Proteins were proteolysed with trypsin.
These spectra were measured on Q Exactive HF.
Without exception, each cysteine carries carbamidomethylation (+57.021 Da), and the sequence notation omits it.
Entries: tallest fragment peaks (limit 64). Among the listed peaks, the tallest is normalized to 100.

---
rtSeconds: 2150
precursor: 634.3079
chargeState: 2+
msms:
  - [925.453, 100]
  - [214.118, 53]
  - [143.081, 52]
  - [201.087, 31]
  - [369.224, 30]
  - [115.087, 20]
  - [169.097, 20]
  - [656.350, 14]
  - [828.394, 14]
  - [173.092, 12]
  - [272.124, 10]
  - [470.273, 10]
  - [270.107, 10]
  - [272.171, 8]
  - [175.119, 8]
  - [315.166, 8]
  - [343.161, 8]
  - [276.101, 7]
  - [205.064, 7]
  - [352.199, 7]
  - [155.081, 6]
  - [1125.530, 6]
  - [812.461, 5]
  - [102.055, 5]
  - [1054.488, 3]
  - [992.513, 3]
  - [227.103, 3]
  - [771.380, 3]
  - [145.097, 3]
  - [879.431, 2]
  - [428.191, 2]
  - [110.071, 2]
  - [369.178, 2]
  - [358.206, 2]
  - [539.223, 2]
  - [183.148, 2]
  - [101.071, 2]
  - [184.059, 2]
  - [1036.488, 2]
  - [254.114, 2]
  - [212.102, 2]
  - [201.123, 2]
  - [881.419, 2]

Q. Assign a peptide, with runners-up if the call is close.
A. AAAEPGDWTPPR
Estimated probability: 0.99
Other contenders: -

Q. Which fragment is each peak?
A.
mz,ion
175.12,y1
272.17,y2
369.22,y3
470.27,y4
656.35,y5
771.38,y6
828.39,y7
925.45,y8
1054.49,y9
1125.53,y10
143.08,b2
214.12,b3
343.16,b4
352.20,y3-NH3
1036.49,y9-H2O
115.09,a2
315.17,a4
155.08,internal PG
173.09,internal AE-CO
201.09,internal AE
227.10,internal EP
254.11,internal AAE-H2O
270.11,internal PGD
272.12,internal AAE
369.18,internal AAEP
102.06,E immonium

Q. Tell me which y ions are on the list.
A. y1, y2, y3, y4, y5, y6, y7, y8, y9 and y10.

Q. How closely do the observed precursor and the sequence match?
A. The error is +1.5 ppm relative to the theoretical m/z of 634.3069.

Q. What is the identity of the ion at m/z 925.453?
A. m/z 925.453 is identified as y8, representing the last 8 residues (PGDWTPPR), charge 1+.